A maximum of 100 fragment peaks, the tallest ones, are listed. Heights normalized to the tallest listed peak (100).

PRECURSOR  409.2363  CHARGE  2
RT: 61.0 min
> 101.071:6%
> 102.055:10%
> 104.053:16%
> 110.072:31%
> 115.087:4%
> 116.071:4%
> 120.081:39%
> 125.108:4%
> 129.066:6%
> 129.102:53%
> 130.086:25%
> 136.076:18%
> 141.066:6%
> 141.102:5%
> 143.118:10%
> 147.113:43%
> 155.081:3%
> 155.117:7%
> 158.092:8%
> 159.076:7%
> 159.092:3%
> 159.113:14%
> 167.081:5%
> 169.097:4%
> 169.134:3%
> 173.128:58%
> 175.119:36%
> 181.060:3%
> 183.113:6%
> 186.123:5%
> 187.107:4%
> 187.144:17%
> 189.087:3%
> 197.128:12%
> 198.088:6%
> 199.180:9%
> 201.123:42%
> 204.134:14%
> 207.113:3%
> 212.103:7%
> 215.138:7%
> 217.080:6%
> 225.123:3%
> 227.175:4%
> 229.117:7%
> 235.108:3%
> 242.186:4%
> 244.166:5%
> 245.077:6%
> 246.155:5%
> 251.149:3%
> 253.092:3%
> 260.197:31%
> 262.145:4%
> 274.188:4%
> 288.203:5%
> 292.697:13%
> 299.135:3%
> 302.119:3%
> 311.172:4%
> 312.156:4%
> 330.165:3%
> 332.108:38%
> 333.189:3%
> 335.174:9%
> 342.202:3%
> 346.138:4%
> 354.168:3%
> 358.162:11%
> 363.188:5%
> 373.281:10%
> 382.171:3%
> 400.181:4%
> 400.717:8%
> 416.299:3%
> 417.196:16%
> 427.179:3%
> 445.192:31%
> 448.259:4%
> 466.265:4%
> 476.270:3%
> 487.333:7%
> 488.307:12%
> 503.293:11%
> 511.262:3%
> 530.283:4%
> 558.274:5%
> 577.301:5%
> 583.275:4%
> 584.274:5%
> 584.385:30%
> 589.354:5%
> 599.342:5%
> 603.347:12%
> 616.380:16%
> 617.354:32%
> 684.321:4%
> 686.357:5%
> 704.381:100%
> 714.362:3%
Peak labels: {"147.113": "y1 +K", "260.197": "y2 +I", "373.281": "y3 +I", "488.307": "y4 +D", "617.354": "y5 +E", "704.381": "y6 +S", "201.123": "b2 +LS", "330.165": "b3 +E", "445.192": "b4 +D", "558.274": "b5 +I", "129.102": "y1-H2O", "130.086": "y1-NH3", "242.186": "y2-H2O", "599.342": "y5-H2O", "183.113": "b2-H2O", "312.156": "b3-H2O", "427.179": "b4-H2O", "173.128": "a2", "417.196": "a4", "530.283": "a5", "332.108": "internal-SED", "342.202": "internal-DII", "358.162": "internal-EDI", "102.055": "immonium E"}
Proposed peptides:
1. LSEDIIK [probable, 95%]
Mods: none | Molecular formula: C36H64N8O13 | Precursor error: -1.5 ppm | Matched intensity: 49% | Bond coverage: 6 of 6 | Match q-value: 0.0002 | Measured neutral mass: 816.458 Da

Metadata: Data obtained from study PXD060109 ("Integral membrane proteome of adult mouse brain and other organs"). Species of origin: Mus musculus. Recorded for this sample: genotype: wild type; material: bladder; extract: integral membrane fraction (carbonate-extracted); time: adult. The proteins underwent trypsin digestion.